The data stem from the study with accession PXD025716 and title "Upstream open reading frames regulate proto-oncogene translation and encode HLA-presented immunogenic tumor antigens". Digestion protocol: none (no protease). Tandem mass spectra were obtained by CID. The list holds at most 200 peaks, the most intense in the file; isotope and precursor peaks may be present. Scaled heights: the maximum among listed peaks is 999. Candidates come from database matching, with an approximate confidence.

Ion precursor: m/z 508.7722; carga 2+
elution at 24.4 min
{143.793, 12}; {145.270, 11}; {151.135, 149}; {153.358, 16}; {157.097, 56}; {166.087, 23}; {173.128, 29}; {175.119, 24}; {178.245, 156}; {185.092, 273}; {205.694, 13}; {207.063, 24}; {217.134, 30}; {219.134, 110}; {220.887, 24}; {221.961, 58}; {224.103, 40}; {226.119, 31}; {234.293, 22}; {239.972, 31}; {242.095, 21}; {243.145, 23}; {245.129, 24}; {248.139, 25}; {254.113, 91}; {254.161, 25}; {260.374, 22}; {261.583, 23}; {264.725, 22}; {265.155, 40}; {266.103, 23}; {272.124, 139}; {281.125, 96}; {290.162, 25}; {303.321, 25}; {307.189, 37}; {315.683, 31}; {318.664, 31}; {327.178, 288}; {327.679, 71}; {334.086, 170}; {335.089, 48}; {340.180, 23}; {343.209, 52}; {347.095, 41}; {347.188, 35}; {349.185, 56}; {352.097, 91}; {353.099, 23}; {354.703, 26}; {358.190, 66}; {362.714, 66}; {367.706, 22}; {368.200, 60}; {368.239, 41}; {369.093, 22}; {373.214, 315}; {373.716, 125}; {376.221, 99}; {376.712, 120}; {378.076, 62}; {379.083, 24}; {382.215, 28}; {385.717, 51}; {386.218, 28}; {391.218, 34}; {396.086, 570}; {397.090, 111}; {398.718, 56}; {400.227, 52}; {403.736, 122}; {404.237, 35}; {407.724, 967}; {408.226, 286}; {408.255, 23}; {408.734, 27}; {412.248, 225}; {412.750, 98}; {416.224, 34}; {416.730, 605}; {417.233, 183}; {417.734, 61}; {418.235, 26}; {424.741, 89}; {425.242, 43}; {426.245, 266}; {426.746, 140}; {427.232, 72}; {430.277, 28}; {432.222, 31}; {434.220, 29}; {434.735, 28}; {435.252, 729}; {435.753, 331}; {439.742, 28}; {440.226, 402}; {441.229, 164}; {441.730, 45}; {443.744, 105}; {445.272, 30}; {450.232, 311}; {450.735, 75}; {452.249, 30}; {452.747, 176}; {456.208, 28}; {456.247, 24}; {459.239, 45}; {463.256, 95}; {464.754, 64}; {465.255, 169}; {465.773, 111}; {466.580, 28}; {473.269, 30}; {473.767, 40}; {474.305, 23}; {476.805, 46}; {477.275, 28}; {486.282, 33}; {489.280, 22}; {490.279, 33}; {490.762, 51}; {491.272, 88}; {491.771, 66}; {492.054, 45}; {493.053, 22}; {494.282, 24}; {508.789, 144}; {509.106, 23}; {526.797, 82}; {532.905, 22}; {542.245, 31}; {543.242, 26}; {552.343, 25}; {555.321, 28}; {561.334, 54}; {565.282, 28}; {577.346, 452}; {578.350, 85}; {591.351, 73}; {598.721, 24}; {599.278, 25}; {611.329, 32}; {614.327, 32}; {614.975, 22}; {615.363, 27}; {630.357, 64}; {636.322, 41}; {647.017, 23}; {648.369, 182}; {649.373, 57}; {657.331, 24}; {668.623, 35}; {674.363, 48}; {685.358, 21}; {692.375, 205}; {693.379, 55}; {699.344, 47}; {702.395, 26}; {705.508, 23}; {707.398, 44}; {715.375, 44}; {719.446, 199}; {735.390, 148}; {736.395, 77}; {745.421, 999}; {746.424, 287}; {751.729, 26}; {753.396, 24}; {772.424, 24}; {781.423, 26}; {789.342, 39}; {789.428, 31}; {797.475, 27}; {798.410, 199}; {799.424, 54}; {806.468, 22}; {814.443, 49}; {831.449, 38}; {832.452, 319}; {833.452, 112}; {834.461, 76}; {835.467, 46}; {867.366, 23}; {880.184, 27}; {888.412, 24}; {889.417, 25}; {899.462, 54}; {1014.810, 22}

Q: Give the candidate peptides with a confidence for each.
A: SPSPSSRVTV - firm

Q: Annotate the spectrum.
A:
157.097	a2
185.092	b2
219.134	y2
254.113	b3-H2O
272.124	b3
315.683	y6-H2O^2
343.209	int(SRV)
373.214	y7^2
373.716	y7^2 M+1
407.724	y8-H2O^2
408.226	y8-H2O^2 M+1
416.730	y8^2
417.233	y8^2 M+1
417.734	y8^2 M+2
418.235	y8^2 M+3
450.232	b9^2
450.735	b9^2 M+1
456.208	b5
456.247	y9-H2O^2
465.255	y9^2
474.305	y4
561.334	y5
630.357	y6-H2O
648.369	y6
649.373	y6 M+1
699.344	b7
745.421	y7
746.424	y7 M+1
798.410	b8
814.443	y8-H2O
832.452	y8
833.452	y8 M+1
834.461	y8 M+2
835.467	y8 M+3
899.462	b9

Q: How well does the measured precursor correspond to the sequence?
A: Theory gives m/z 508.7722; the error is then 0.0 ppm.

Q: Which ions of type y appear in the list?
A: y2, y4, y5, y6, y7, y8 and y9.